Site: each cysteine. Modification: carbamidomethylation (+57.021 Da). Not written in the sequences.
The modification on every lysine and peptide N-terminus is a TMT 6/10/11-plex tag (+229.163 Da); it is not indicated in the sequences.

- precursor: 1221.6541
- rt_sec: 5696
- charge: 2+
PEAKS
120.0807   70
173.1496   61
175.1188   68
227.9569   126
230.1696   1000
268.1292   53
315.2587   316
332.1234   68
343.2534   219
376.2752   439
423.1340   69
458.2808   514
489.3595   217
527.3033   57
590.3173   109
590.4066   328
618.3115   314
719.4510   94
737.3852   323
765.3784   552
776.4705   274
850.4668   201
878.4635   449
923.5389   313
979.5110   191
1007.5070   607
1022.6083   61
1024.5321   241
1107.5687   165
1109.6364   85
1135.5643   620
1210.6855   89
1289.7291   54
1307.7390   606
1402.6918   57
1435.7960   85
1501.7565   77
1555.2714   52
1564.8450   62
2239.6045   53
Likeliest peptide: IDCFLEQPTSVFGETLK
Confidence: confident
Alternatives: none found
Modified residues: only the fixed ones | Molecular formula: C105[13C]8H178N22[15N]2O33S | Mass error: +0.8 ppm | Backbone bonds with an ion: 16 of 16 | Protein's organism: Drosophila melanogaster | Neutral mass: 2441.294 Da
Peak assignments:
230.1696  tag ion
1135.5643  b7
1007.5070  b6
1307.7390  y10
765.3784  b4
458.2808  b2
878.4635  b5
376.2752  y1
590.4066  y3
737.3852  a4
315.2587  a1
618.3115  b3
923.5389  y6
776.4705  y5
343.2534  b1
489.3595  y2
850.4668  a5
979.5110  a6
1107.5687  a7
590.3173  a3
719.4510  y4
1210.6855  y9
1109.6364  y8
1435.7960  y11
1501.7565  b11-H2O
120.0807  immonium F
423.1340  int DCF
1564.8450  y12
1022.6083  y7
1402.6918  b10-H2O
1289.7291  y10-H2O

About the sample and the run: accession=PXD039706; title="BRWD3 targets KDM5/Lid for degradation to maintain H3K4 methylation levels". Organism(s): Drosophila melanogaster. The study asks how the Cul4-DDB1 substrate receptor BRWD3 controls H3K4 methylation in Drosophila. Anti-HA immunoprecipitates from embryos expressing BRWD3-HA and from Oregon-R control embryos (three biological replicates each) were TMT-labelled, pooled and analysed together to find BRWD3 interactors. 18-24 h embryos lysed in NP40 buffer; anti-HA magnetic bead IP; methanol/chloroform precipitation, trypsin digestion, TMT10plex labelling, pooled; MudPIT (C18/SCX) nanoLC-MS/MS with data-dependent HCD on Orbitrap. Conditions of this sample: material: embryos; time: 18-24 h after egg laying; extract: anti-HA immunoprecipitation; mixed conditions: BRWD3-HA IP and Oregon-R control IP, 3 replicates each. Digestion: trypsin. Spectra from Orbitrap Fusion, fragmentation method HCD.